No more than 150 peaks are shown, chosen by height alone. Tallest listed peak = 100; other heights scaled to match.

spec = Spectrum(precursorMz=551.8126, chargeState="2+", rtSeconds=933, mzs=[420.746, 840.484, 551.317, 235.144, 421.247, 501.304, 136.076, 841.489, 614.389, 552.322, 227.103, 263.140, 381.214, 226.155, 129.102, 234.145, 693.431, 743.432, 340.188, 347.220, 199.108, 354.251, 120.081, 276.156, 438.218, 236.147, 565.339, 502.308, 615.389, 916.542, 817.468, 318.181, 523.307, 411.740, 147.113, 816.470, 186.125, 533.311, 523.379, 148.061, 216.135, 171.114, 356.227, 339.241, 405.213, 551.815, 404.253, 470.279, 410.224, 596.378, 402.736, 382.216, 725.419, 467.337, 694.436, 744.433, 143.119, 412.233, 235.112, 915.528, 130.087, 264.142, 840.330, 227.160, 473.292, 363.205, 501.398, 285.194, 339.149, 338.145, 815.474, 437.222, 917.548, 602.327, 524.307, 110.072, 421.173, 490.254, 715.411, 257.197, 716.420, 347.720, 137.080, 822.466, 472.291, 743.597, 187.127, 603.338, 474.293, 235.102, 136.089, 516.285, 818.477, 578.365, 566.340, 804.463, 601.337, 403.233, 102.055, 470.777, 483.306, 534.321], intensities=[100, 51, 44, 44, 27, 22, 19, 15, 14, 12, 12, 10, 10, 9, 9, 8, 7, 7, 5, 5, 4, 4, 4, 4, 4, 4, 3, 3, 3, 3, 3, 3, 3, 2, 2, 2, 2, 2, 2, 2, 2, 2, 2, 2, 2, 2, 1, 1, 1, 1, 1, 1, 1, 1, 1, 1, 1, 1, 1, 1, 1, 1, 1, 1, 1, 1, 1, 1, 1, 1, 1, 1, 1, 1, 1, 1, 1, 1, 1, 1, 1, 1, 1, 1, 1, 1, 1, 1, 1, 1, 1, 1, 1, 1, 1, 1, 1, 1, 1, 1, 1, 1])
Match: YVPELPKKE [99%]
Molecular formula: C52H83N11O15
Monoisotopic mass: 1101.6070 Da
Intensity explained: 71%
Bond coverage: 8 of 8
Species: Methanococcus maripaludis
Precursor neutral mass: 1101.611 Da
Fragment annotation: 148.061 -> y(1) | 276.156 -> y(2) | 404.253 -> y(3) | 501.304 -> y(4) | 614.389 -> y(5) | 743.432 -> y(6) | 840.484 -> y(7) | 420.746 -> y(7)^2 | 470.279 -> y(8)^2 | 263.140 -> b(2) | 596.378 -> y(5)-18 | 725.419 -> y(6)-18 | 822.466 -> y(7)-18 | 411.740 -> y(7)-18^2 | 412.233 -> y(7)-17^2 | 235.144 -> a(2) | 551.815 -> parent^2 | 199.108 -> PE-28 internal | 226.155 -> PK internal | 227.103 -> PE internal | 257.197 -> KK internal | 339.241 -> LPK internal | 340.188 -> PEL internal | 354.251 -> PKK internal | 467.337 -> LPKK internal | 565.339 -> PELPK internal | 693.431 -> PELPKK internal | 102.055 -> Imm-E | 136.076 -> Imm-Y | 137.080 -> Imm-Y+i | 227.160 -> PK internal+i | 236.147 -> a(2)+i | 264.142 -> b(2)+i | 421.247 -> y(7)^2+i | 470.777 -> y(8)^2+i | 502.308 -> y(4)+i | 566.340 -> PELPK internal+i | 615.389 -> y(5)+i | 694.436 -> PELPKK internal+i | 744.433 -> y(6)+i | 841.489 -> y(7)+i

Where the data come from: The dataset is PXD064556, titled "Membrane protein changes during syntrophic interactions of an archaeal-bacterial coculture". Species in the dataset: Nitratidesulfovibrio vulgaris str. Hildenborough and Methanococcus maripaludis S2. Protein cleavage by trypsin. Precursors were fragmented using HCD; instrument: Orbitrap Exploris 480.